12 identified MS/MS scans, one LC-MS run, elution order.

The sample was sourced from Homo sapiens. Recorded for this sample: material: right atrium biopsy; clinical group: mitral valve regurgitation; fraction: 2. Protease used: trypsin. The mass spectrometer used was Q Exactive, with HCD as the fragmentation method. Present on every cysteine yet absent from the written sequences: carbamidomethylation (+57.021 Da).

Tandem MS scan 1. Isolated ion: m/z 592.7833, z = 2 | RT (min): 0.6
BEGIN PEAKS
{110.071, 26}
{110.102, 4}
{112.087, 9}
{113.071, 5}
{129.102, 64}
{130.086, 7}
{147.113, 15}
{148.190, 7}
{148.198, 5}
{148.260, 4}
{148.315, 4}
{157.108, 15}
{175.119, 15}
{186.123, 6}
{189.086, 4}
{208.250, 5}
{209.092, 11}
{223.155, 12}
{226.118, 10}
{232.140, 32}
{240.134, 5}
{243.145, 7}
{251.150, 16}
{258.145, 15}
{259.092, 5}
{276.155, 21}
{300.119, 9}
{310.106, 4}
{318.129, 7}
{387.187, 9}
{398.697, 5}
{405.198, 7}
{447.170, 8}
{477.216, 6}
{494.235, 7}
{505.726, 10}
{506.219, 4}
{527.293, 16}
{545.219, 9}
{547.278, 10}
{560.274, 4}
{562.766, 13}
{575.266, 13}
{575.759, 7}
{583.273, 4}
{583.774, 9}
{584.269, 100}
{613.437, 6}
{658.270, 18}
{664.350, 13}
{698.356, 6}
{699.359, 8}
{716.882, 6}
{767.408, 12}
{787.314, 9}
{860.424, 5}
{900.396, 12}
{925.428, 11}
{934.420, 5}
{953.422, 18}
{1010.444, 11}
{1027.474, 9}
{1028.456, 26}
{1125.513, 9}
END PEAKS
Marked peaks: y1 +R (175.12); y2 +G (232.14); y5 +HCE (658.27); y6 +E (787.31); y7 +I (900.40); y8 +Q (1028.46); b4 (527.29); b5 +H (664.35); b7 +CE (953.42); b7 2+ (477.22); b8 +G (1010.44); b8 2+ (505.73); y1-H2O (157.11); y8-NH3 2+ (506.22); a7 (925.43); precursor-H2O 2+ (583.77); precursor-NH3 2+ (584.27); imm(H) (110.07); imm(R-NH3) (112.09)
Putative peptide: RQIEHCEGR
Estimated confidence: near certain, 99%
Other contenders: nothing close
Order not shown by the fragments: C6-E7

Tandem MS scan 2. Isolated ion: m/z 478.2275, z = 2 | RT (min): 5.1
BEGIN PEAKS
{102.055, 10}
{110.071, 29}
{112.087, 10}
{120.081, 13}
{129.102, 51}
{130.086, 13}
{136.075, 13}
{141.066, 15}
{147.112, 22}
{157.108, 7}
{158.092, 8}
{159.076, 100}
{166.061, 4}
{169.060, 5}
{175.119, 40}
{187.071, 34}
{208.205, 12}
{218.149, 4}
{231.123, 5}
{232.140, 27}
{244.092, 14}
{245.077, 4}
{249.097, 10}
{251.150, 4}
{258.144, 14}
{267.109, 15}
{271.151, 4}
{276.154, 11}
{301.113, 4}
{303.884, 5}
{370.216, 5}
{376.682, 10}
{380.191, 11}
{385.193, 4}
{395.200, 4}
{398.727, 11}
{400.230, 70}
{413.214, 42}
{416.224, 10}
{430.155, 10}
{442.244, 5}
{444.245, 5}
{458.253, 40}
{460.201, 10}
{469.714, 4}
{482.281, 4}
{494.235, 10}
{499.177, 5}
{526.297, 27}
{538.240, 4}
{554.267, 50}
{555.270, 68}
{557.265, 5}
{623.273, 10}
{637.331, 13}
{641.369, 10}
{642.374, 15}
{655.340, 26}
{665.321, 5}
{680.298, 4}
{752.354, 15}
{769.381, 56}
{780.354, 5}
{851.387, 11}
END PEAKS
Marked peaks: y1 +K (147.11); y2 +E (276.15); y3 +H (413.21); y4 +I (526.30); y5 +E (655.34); y6 +N (769.38); y6 2+ (385.19); b2 +DA (187.07); b3 +N (301.11); b4 +E (430.16); b6 +IH (680.30); y1-H2O (129.10); y1-NH3 (130.09); y2-H2O (258.14); y3-H2O (395.20); y5-H2O (637.33); y6-NH3 (752.35); y6-NH3 2+ (376.68); b2-H2O (169.06); a2 (159.08); precursor-NH3 2+ (469.71); int(NE) (244.09); int(HE-H2O) (249.10); int(IH) (251.15); int(HE) (267.11); int(EIH) (380.19); int(NEIH) (494.24); imm(E) (102.06); imm(H) (110.07)
Putative peptide: DANEIHEK
Estimated confidence: near certain, 99%
Other contenders: nothing close
Order not shown by the fragments: D1-A2

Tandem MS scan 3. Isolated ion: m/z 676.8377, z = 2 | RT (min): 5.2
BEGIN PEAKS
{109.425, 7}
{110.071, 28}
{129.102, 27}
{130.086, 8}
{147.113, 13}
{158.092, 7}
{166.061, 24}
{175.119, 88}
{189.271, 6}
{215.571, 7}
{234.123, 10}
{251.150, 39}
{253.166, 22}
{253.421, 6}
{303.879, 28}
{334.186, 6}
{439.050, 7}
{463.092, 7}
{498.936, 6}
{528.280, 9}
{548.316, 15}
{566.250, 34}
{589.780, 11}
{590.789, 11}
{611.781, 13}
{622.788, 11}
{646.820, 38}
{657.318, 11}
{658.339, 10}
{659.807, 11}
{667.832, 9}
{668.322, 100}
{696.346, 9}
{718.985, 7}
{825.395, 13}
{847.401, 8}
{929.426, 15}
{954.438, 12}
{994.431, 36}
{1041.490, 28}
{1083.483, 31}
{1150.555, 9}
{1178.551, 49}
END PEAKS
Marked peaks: y1 +R (175.12); y5 (696.35); y6 +E (825.40); y7 +E (954.44); y8 +E (1083.48); b4 (528.28); b5 +E (657.32); b8 +QQQ (1041.49); b9 +H (1178.55); b9 2+ (589.78); y1-NH3 (158.09); y9-NH3 2+ (611.78); b2-NH3 (253.17); a9 (1150.56); precursor-H2O 2+ (667.83); precursor-NH3 2+ (668.32); imm(H) (110.07)
Putative peptide: LREEEQQQHR
Estimated confidence: near certain, 99%
Other contenders: nothing close
Order not shown by the fragments: L1-R2

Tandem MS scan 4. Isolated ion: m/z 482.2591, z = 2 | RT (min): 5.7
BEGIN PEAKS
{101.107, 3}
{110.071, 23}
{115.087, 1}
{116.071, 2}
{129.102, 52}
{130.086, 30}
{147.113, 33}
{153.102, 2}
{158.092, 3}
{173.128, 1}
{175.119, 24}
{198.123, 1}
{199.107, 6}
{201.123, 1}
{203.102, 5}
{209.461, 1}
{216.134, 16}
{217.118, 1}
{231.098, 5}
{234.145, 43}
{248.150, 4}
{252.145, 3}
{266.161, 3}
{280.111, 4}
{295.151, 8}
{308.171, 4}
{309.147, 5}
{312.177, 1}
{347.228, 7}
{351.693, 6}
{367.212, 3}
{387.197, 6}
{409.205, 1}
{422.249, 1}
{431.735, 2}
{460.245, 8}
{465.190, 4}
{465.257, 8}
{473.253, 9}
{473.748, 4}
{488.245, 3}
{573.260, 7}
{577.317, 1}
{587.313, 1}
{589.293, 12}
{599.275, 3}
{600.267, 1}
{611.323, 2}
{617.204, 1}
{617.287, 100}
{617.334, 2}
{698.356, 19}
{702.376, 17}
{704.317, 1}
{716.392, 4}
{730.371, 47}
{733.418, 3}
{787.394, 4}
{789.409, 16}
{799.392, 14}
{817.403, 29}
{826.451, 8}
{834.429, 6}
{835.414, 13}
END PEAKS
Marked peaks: y1 +K (147.11); y2 +S (234.15); y3 +I (347.23); y5 +TE (577.32); y6 +R (733.42); y6 2+ (367.21); y7 2+ +E (431.74); b2 +TE (231.10); b3 +R (387.20); b4 +T (488.25); b5 +E (617.29); b5 2+ (309.15); b6 +I (730.37); b7 +S (817.40); b7 2+ (409.21); y1-H2O (129.10); y1-NH3 (130.09); y2-H2O (216.13); y2-NH3 (217.12); y6-NH3 (716.39); b5-H2O (599.28); b5-NH3 (600.27); b7-H2O (799.39); a2 (203.10); a5 (589.29); a6 (702.38); a7 (789.41); precursor-H2O 2+ (473.25); precursor-NH3 2+ (473.75); int(IS-CO) (173.13); int(IS) (201.12); imm(K) (101.11)
Putative peptide: TERTEISK
Estimated confidence: near certain, 99%
Other contenders: nothing close
Order not shown by the fragments: none

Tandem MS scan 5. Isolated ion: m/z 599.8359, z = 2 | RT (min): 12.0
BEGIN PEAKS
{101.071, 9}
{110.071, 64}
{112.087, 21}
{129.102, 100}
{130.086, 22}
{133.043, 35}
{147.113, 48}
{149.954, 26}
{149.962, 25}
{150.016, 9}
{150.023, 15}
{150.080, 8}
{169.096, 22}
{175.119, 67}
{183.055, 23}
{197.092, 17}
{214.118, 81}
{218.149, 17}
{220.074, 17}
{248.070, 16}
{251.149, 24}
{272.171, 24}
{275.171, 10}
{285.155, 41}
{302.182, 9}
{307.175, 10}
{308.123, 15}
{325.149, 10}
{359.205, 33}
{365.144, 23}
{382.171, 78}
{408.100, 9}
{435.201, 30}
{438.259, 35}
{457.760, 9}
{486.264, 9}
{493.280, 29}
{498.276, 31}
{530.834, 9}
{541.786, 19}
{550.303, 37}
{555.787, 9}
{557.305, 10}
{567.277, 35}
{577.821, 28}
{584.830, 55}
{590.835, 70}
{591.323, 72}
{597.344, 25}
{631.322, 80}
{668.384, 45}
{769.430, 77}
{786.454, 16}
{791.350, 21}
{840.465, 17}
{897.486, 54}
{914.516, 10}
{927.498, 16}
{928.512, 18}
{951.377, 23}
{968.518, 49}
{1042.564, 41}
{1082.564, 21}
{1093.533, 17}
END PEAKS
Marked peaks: y1 +R (175.12); y2 +P (272.17); y3 +S (359.21); y7 (786.45); y8 +Q (914.52); y8 2+ (457.76); y9 2+ +A (493.28); y10 2+ +N (550.30); b2 +VN (214.12); b3 +A (285.16); b8 (840.47); b9 +S (927.50); y4-NH3 (498.28); y5-NH3 (597.34); y6-NH3 (668.38); y7-NH3 (769.43); y8-NH3 (897.49); y9-NH3 (968.52); y10-NH3 (1082.56); y10-NH3 2+ (541.79); b2-NH3 (197.09); precursor-H2O 2+ (590.84); precursor-NH3 2+ (591.32); imm(Q) (101.07); imm(R-NH3) (112.09)
Putative peptide: VNAQTAVRSPR
Estimated confidence: near certain, 99%
Other contenders: nothing close
Order not shown by the fragments: T5-R8

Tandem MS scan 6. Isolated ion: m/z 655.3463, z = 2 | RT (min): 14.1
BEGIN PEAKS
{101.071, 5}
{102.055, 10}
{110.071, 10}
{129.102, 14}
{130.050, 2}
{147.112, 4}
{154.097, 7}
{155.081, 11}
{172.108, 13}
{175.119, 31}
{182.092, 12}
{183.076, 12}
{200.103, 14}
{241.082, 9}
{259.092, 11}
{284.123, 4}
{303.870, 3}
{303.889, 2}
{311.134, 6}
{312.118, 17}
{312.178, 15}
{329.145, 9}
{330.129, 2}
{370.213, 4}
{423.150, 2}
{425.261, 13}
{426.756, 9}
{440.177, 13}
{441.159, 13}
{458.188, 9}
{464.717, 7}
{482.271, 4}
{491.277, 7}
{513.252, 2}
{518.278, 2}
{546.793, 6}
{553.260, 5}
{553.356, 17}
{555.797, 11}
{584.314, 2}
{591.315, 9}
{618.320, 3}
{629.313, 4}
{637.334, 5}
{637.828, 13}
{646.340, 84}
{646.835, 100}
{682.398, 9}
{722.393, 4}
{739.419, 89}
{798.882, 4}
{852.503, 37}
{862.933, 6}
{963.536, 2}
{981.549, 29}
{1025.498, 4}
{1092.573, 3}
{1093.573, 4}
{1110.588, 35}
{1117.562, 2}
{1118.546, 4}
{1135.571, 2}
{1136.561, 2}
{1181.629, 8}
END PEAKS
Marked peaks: y1 +R (175.12); y2 +H (312.18); y3 +L (425.26); y4 +K (553.36); y5 +E (682.40); y6 +G (739.42); y6 2+ (370.21); y7 +I (852.50); y7 2+ (426.76); y8 +E (981.55); y8 2+ (491.28); y9 +E (1110.59); y9 2+ (555.80); y10 +A (1181.63); y10 2+ (591.32); b2 +QA (200.10); b3 +E (329.15); b4 +E (458.19); b10 (1135.57); y6-NH3 (722.39); y8-H2O (963.54); y8-H2O 2+ (482.27); y9-H2O (1092.57); y9-H2O 2+ (546.79); b2-H2O (182.09); b2-NH3 (183.08); b3-H2O (311.13); b3-NH3 (312.12); b4-H2O (440.18); b4-NH3 (441.16); b5-H2O (553.26); b10-H2O (1117.56); b10-NH3 (1118.55); a1 (101.07); a2 (172.11); precursor-H2O 2+ (646.34); precursor-NH3 2+ (646.84); int(EE-H2O) (241.08); int(EE) (259.09); int(AEE) (330.13); imm(E) (102.06); imm(H) (110.07); y9-H2O iso1 (1093.57)
Putative peptide: QAEEIGEKLHR
Estimated confidence: near certain, 99%
Other contenders: nothing close
Order not shown by the fragments: none

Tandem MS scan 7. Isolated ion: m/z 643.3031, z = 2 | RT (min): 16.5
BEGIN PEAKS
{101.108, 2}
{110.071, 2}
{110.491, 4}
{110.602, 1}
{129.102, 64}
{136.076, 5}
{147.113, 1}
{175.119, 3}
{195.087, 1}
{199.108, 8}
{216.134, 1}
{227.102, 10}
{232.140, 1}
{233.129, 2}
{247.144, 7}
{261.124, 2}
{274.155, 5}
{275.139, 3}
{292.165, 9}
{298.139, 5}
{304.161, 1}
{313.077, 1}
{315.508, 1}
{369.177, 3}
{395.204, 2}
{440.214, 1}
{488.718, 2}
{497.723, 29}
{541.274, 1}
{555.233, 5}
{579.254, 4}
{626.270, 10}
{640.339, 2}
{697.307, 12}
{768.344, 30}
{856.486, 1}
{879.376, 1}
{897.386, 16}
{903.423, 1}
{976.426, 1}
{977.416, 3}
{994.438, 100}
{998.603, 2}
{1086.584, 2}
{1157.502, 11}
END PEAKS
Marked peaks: y1 +R (175.12); y2 +G (232.14); y3 +Y (395.20); y4 +C (555.23); y5 +A (626.27); y6 +A (697.31); y7 +A (768.34); y8 +E (897.39); y9 +P (994.44); y9 2+ (497.72); y10 +Y (1157.50); y10 2+ (579.25); b2 +KY (292.17); y8-H2O (879.38); y9-H2O (976.43); y9-NH3 (977.42); y9-H2O 2+ (488.72); b2-H2O (274.16); b2-NH3 (275.14); a1 (101.11); int(PE-CO) (199.11); int(PE) (227.10); int(YP-CO) (233.13); int(YP) (261.12); int(PEA) (298.14); int(PEAA) (369.18); int(PEAAA) (440.21); imm(Y) (136.08)
Putative peptide: KYPEAAACYGR
Estimated confidence: near certain, 99%
Other contenders: nothing close
Order not shown by the fragments: none

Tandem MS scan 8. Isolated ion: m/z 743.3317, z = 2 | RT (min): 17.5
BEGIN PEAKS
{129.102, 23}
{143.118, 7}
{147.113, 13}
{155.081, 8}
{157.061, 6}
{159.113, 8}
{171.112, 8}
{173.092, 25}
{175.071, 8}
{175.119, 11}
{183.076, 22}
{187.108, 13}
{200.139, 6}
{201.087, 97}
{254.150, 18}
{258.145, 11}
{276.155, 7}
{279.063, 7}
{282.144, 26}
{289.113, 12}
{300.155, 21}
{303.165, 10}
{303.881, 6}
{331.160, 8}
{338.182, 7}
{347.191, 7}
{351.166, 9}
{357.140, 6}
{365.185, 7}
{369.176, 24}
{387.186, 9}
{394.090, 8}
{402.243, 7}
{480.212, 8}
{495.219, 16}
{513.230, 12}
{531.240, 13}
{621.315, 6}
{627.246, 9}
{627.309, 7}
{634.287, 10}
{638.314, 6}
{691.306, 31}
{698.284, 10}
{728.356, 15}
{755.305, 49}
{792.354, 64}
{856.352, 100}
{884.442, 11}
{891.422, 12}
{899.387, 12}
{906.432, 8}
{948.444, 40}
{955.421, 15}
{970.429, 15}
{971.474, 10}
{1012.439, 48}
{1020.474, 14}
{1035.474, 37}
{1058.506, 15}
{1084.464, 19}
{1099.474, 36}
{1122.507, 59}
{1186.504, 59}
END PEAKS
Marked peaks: y1 +K (147.11); y2 +E (276.16); y3 +A (347.19); y5 +YQ (638.31); y7 +NM(ox) (899.39); y8 +A (970.43); y9 +N (1084.46); b2 +SS (175.07); b3 +N (289.11); y1-H2O (129.10); y2-H2O (258.15); y8-CH4SO (906.43); y9-CH4SO (1020.47); y12-NH3 2+ (691.31); b2-H2O (157.06)
Putative peptide: SSNLNANM(ox)YQAEK
Estimated confidence: very likely, 90%
Other contenders: nothing close
Order not shown by the fragments: N7-M8, Y9-Q10

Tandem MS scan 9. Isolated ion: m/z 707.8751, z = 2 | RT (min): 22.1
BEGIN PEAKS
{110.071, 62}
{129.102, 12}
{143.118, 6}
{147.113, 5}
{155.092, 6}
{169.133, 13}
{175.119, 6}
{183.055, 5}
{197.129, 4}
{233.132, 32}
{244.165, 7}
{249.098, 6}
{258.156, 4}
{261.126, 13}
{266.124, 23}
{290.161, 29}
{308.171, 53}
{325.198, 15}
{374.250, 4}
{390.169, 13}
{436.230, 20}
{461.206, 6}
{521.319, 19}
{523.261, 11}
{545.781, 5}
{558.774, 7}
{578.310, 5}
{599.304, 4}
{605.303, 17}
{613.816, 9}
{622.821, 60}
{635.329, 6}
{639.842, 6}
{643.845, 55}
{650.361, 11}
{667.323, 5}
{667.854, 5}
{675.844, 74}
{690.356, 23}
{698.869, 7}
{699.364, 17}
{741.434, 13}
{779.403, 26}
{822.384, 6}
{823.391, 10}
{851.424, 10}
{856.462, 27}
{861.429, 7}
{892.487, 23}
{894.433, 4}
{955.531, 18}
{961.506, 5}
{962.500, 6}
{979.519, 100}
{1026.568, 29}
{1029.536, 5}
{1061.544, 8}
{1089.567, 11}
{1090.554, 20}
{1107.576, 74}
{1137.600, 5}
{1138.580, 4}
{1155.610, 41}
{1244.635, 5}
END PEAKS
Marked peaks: y1 +K (147.11); y3 +RA (374.25); y4 +F (521.32); y5 +E (650.36); y6 +E (779.40); y7 +I (892.49); y8 +S (979.52); y9 +Q (1107.58); y10 +H (1244.64); y10 2+ (622.82); b3 +GLH (308.17); b4 +Q (436.23); b5 +S (523.26); b8 +IEE (894.43); b10 2+ +FR (599.30); y1-H2O (129.10); y8-H2O (961.51); y8-NH3 (962.50); y9-H2O (1089.57); y9-NH3 (1090.55); y9-NH3 2+ (545.78); y10-H2O 2+ (613.82); b3-H2O (290.16); a2 (143.12); precursor-H2O 2+ (698.87); precursor-NH3 2+ (699.36); int(HQ) (266.12); imm(H) (110.07)
Putative peptide: GLHQSIEEFRAK
Estimated confidence: near certain, 99%
Other contenders: nothing close
Order not shown by the fragments: G1-L2

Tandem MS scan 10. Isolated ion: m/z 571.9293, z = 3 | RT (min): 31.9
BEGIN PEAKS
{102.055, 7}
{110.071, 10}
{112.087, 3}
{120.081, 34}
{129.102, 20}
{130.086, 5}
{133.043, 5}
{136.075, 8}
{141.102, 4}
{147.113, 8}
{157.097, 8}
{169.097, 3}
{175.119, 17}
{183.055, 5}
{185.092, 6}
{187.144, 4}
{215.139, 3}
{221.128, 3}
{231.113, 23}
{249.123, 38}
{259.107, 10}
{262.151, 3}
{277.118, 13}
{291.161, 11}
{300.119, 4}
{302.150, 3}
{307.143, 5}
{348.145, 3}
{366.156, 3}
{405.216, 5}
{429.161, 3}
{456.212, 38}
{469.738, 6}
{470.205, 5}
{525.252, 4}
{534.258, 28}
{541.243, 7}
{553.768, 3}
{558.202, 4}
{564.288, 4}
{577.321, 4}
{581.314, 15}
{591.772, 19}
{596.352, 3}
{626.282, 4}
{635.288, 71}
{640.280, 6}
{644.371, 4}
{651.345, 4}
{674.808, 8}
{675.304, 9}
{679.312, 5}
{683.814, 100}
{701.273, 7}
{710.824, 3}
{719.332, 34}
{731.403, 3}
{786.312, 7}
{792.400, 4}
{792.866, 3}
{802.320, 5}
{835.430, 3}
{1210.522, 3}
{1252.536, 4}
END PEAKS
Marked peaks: y1 +R (175.12); y4 +SYR (581.31); y4 2+ (291.16); y6 2+ +LD (405.22); y7 2+ +E (469.74); y8 2+ +E (534.26); y9 2+ +D (591.77); y10 2+ +S (635.29); y11 2+ +P (683.81); y11 3+ (456.21); y12 2+ +A (719.33); y13 2+ +F (792.87); b2 +EF (277.12); y4-NH3 (564.29); y5-NH3 (679.31); y6-NH3 (792.40); y8-H2O 2+ (525.25); y10-NH3 (1252.54); y10-H2O 2+ (626.28); y11-H2O 2+ (674.81); y11-NH3 2+ (675.30); y12-NH3 2+ (710.82); b2-H2O (259.11); a1 (102.06); a2 (249.12); int(AP-CO) (141.10); int(PS-CO) (157.10); int(AP) (169.10); int(PS) (185.09); int(PSD) (300.12); int(PSDE) (429.16); int(PSDEE) (558.20); imm(R-NH3) (112.09); imm(F) (120.08); imm(Y) (136.08)
Putative peptide: EFAPSDEELDSYRR
Estimated confidence: near certain, 99%
Other contenders: nothing close
Order not shown by the fragments: L9-D10, S11-R13

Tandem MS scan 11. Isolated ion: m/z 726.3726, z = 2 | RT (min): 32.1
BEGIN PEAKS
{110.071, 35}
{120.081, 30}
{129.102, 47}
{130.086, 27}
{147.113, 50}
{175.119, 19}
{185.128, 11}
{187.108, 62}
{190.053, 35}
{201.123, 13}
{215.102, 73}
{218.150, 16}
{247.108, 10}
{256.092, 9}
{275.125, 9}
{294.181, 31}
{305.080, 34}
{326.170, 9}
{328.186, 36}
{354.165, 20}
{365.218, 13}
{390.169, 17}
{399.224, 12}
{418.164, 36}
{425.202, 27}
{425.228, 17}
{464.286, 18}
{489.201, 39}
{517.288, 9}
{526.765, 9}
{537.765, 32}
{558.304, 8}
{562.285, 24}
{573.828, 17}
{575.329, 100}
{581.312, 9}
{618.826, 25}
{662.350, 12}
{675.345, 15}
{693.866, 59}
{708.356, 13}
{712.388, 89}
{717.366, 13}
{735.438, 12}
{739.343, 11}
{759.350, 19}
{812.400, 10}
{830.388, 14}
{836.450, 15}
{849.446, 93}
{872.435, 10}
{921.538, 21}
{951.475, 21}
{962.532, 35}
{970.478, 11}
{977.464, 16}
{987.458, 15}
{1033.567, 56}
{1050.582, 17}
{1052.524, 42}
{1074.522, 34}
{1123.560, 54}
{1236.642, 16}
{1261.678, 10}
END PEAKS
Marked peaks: y1 +K (147.11); y2 +A (218.15); y6 (735.44); y8 +SV (921.54); y9 +E (1050.58); y1-H2O (129.10); y1-NH3 (130.09); y2-NH3 (201.12); y10-NH3 2+ (581.31); b3-H2O (256.09); precursor-H2O 2+ (717.37); imm(F) (120.08)
Putative peptide: GSEQESVKEFLAK
Estimated confidence: very likely, 90%
Other contenders: nothing close
Order not shown by the fragments: G1-Q4, S6-V7, K8-L11

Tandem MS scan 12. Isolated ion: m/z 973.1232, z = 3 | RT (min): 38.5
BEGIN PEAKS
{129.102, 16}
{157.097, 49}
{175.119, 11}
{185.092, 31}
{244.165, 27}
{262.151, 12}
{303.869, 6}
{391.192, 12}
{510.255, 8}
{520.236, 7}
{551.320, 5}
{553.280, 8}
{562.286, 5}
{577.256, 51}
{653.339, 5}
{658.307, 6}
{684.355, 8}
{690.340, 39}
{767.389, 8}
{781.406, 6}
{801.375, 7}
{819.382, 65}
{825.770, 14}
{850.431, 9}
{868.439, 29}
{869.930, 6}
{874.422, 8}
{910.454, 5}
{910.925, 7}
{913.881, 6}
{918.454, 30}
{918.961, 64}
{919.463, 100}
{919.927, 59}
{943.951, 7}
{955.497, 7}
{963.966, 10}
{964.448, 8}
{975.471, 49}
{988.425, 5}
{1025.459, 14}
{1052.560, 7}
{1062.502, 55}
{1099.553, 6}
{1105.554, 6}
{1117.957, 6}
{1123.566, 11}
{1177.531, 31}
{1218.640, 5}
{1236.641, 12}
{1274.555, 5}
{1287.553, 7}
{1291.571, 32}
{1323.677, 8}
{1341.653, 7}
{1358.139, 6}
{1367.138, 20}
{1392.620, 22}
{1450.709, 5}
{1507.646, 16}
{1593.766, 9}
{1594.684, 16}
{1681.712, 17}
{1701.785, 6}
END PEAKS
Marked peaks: y1 +R (175.12); y2 +S (262.15); y3 +E (391.19); y4 +E (520.24); y5 +G (577.26); y6 +L (690.34); y7 +E (819.38); y8 +V (918.45); y9 +G (975.47); y10 +S (1062.50); y11 +D (1177.53); y12 +N (1291.57); y13 +T (1392.62); y14 +D (1507.65); y15 +S (1594.68); y16 +S (1681.71); y20 2+ (1025.46); y26 2+ (1367.14); b2 +SP (185.09); b5 +PDL (510.26); b7 +KE (767.39); b8 +T (868.44); b11 +PGT (1123.57); b11 2+ (562.29); b12 +L (1236.64); b13 +S (1323.68); y7-H2O (801.38); y12-NH3 (1274.56); y26-H2O 2+ (1358.14); b8-H2O (850.43); b11-H2O (1105.55); b11-H2O 2+ (553.28); b12-H2O (1218.64); b13-H2O 2+ (653.34); a2 (157.10); int(PPDLK) (551.32); int(PDLKET) (684.36)
Putative peptide: SPPDLKETPGTLSSDTNDSGVELGEESR
Estimated confidence: near certain, 99%
Other contenders: nothing close
Order not shown by the fragments: S1-P2, P3-L5, K6-E7, P9-T11